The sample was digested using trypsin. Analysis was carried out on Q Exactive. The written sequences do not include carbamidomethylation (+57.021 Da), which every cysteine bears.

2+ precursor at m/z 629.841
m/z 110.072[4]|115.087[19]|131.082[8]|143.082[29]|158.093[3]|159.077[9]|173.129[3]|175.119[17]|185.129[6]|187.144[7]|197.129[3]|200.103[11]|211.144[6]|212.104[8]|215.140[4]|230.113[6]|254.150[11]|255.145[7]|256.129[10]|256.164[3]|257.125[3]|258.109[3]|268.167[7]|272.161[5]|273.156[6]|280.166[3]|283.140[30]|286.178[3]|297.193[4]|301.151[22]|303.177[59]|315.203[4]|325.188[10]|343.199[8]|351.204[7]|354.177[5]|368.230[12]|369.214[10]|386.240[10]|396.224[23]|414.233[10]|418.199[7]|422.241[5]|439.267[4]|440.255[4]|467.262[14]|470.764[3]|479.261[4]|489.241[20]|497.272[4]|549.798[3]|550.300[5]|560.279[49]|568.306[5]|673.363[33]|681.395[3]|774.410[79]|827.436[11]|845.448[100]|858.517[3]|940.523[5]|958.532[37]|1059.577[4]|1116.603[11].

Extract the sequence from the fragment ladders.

Neutral mass 1257.667 Da (precursor m/z 629.841, 2+).

y-ion ladder, read starting at the C-terminus, from H2O plus a proton (19.018):
y1 175.119: +156.101 = R
y? 303.177: +128.058 = a gap consistent with Q, or A + G
y? 489.241: +186.064 = a gap consistent with W, or A + D, or E + G
y? 560.279: +71.038 = A
y? 673.363: +113.084 = L/I
y? 774.410: +101.047 = T
y? 845.448: +71.038 = A
y? 958.532: +113.084 = L/I
y? 1059.577: +101.045 = T
y? 1116.603: +57.026 = G
Intact peptide (MH+) less the final y ion: 142.07 = possibly A + A

From the N-terminus, the b series, with one proton (1.007) as its origin:
b2 143.082: +142.075 = possibly A + A
b3 200.103: +57.021 = G
b4 301.151: +101.048 = T
b5 414.233: +113.082 = L/I

Combined: {142.075}GTLATLA{186.064}{128.058}R. These steps give only the mass of each gap. L stands for leucine or isoleucine, which have the same mass.

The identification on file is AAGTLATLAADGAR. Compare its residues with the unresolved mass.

AA accounts for the 142.075 gap (calc. 142.074).
AD accounts for the 186.064 gap (calc. 186.064).
GA accounts for the 128.058 gap (calc. 128.059).
The peptide's calculated mass is 1257.668 Da.

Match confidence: 0.99
Ions assigned:
115.087 a2
131.082 int GT-CO
143.082 b2
158.093 y1-NH3
159.077 int GT
175.119 y1
185.129 int LA
187.144 int TL-CO
197.129 int TL-H2O
200.103 b3
212.104 int AGT-H2O
215.140 int TL
230.113 int AGT
254.150 int GTL-H2O
256.164 int LAA
258.109 int AAD
268.167 int TLA-H2O
272.161 int GTL
273.156 a4
283.140 b4-H2O
286.178 int TLA
301.151 b4
303.177 y3
343.199 int AGTL
386.240 a5
396.224 b5-H2O
414.233 b5
467.262 b6-H2O
470.764 y10-H2O 2+
489.241 y5
549.798 y12-H2O 2+
560.279 y6
568.306 b7-H2O
673.363 y7
681.395 b8-H2O
774.410 y8
827.436 y9-H2O
845.448 y9
940.523 y10-H2O
958.532 y10
1059.577 y11
1116.603 y12